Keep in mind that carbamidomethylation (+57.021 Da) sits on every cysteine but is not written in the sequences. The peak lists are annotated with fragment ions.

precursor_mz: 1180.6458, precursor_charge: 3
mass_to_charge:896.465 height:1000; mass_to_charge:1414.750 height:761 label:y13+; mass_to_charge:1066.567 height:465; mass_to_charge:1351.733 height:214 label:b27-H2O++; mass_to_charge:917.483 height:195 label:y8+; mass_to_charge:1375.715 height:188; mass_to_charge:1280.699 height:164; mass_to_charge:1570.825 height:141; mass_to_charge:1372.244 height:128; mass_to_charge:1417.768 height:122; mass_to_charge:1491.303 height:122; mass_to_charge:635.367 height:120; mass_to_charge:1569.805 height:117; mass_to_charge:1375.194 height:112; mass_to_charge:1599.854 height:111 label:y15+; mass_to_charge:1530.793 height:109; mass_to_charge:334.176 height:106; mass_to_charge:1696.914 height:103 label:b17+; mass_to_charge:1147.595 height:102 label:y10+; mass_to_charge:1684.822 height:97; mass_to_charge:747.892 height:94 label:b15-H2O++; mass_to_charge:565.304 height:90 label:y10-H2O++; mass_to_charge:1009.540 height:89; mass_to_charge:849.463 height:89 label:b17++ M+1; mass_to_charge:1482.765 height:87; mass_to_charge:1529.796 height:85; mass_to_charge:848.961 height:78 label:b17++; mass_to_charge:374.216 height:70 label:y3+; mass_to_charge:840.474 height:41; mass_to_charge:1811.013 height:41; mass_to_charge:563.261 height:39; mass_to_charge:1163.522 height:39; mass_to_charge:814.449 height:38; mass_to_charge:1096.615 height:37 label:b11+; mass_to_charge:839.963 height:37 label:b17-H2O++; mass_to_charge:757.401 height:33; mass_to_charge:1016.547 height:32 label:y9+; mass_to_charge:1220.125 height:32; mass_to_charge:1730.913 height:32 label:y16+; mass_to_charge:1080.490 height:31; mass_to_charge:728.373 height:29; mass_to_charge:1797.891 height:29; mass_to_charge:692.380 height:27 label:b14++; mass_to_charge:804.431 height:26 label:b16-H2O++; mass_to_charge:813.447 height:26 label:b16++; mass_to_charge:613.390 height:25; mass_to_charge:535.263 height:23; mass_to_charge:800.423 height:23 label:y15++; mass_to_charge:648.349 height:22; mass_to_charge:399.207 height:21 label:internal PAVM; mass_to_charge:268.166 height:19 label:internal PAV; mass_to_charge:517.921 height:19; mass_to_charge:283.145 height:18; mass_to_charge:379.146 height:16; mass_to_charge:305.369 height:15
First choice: LSLFVTHGGLASVTELALMGKPAVMVPLFADQAR (90%)
Formula: C161H263N41O44S2; Error: +3.2 ppm; Bond coverage: 11 of 33; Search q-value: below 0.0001; Source protein: UDP-glucuronosyltransferase (ugt-22, Q9U3Q6); Position in protein: 373-406

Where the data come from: The sample is from Caenorhabditis elegans. About 4000 worms per sample lysed with a TissueLyser II, in-solution tryptic digestion, micro-SPE clean-up, LC-MS/MS on a Q Exactive. Experimental condition: material: whole worms; extract: tryptic digest of worm lysate. Protein digestion was performed with trypsin. Mass spectrometer: Q Exactive.